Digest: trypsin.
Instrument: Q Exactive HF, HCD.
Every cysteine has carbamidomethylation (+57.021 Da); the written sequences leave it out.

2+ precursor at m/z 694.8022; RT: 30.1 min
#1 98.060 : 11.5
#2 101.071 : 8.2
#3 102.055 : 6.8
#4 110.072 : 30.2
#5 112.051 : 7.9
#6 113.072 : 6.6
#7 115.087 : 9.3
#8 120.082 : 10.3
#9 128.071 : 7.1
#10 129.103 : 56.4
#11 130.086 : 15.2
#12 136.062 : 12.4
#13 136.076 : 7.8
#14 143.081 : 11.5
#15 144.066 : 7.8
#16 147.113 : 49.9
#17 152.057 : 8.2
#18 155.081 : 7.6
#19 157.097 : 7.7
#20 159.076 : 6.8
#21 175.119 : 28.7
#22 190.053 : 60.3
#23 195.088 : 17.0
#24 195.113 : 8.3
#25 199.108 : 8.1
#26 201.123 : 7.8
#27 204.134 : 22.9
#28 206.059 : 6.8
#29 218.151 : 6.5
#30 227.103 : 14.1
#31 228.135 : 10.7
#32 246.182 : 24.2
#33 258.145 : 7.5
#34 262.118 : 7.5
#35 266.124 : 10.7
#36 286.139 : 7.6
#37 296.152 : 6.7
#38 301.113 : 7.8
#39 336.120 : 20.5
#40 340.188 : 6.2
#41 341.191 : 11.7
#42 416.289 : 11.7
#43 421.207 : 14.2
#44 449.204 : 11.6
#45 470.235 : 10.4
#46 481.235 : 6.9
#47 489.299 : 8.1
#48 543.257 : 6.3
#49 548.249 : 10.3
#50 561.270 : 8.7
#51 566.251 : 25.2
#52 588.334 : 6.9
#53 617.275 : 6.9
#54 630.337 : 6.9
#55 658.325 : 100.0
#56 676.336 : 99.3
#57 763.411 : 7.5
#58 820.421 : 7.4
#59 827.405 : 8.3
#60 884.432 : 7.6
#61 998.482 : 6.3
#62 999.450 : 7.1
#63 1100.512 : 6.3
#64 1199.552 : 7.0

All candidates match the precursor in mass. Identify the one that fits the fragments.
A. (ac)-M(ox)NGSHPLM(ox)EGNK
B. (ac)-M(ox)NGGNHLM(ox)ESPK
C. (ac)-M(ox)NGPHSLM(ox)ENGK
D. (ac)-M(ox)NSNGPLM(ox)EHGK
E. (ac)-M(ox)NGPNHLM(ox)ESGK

Answer: D ((ac)-M(ox)NSNGPLM(ox)EHGK).

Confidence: 99%
Labelled peaks:
147.113	y1
204.134	y2
341.191	y3
470.235	y4
617.275	y5
827.405	y7
884.432	y8
998.482	y9
543.257	y10++
1199.552	y11
190.053	b1
129.103	y1-H2O
130.086	y1-NH3
763.411	y7-CH4SO
102.055	imm(E)
110.072	imm(H)